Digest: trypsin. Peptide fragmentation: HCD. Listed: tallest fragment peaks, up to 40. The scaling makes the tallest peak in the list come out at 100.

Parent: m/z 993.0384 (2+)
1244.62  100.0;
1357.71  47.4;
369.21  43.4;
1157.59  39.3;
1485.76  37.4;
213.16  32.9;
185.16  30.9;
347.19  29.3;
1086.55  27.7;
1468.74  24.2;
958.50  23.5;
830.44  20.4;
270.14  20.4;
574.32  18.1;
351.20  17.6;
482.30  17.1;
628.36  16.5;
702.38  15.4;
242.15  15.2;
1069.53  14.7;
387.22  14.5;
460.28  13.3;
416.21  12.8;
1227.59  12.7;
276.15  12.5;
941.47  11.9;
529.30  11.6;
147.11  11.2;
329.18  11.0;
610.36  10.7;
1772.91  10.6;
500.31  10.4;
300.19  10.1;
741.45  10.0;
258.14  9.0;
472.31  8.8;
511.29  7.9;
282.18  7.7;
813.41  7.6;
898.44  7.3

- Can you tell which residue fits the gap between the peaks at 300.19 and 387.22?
  They sit 87.03 apart, and that matches serine (S) (residue mass 87.03).

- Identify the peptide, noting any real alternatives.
  VISSIQLSAQQQQNLAEK
P(correct): 99%

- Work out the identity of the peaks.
  - y(1), 147.11
- a(2), 185.16
- b(2), 213.16
- internal-IQ, 242.15
- y(2)-H2O, 258.14
- y(2), 276.15
- b(3)-H2O, 282.18
- b(3), 300.19
- y(3)-H2O, 329.18
- y(3), 347.19
- b(4)-H2O, 369.21
- b(4), 387.22
- internal-SSIQ, 416.21
- y(4), 460.28
- a(5), 472.31
- b(5)-H2O, 482.30
- b(5), 500.31
- y(5), 574.32
- b(6)-H2O, 610.36
- b(6), 628.36
- y(6), 702.38
- b(7), 741.45
- y(7)-NH3, 813.41
- y(7), 830.44
- y(8)-NH3, 941.47
- y(8), 958.50
- y(9)-NH3, 1069.53
- y(9), 1086.55
- y(10), 1157.59
- y(11)-NH3, 1227.59
- y(11), 1244.62
- y(12), 1357.71
- y(13)-NH3, 1468.74
- y(13), 1485.76
- y(16), 1772.91

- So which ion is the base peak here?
  m/z 1244.62 is y(11): the last 11 residues (SAQQQQNLAEK), charge 1+.

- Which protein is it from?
  ATP synthase subunit delta, chloroplastic (atpD, R9ZSD9, Phaeocystis globosa), residues 114 to 131.